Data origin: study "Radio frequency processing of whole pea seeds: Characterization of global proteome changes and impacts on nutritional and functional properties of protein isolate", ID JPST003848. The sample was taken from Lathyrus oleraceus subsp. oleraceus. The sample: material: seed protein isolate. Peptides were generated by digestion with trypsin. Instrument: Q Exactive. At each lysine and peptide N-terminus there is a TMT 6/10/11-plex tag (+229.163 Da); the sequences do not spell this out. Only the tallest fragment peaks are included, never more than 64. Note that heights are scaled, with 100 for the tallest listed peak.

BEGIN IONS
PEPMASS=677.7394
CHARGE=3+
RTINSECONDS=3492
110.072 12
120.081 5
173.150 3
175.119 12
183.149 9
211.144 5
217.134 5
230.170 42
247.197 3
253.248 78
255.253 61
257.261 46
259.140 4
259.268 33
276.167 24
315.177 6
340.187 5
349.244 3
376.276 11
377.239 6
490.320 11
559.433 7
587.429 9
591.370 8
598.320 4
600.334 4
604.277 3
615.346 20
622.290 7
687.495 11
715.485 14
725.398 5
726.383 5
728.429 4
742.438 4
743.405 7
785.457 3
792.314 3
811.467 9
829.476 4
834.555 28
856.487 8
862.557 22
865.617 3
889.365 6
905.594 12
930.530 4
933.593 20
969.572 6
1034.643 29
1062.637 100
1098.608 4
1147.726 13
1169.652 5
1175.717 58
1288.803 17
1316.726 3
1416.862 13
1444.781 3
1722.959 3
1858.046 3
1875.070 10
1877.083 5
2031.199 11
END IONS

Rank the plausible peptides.
  KQFAELIQPIETR (confidence 99%)

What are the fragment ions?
{"imm. F": 120.081, "y1": 175.119, "internal PI-CO": 183.149, "internal PI": 211.144, "intact tag": 230.170, "y2-NH3": 259.140, "y2": 276.167, "internal PIE": 340.187, "b2-H2O²⁺": 349.244, "a1": 559.433, "b1": 587.429, "y5-NH3": 598.320, "y5": 615.346, "a2": 687.495, "b2": 715.485, "y6-H2O": 725.398, "y6-NH3": 726.383, "y6": 743.405, "a3": 834.555, "y7": 856.487, "b3": 862.557, "a4": 905.594, "b4": 933.593, "y8": 969.572, "a5": 1034.643, "b5": 1062.637, "y9": 1098.608, "a6": 1147.726, "y10": 1169.652, "b6": 1175.717, "b7": 1288.803, "y11": 1316.726, "b8": 1416.862, "y12": 1444.781, "prec": 2031.199}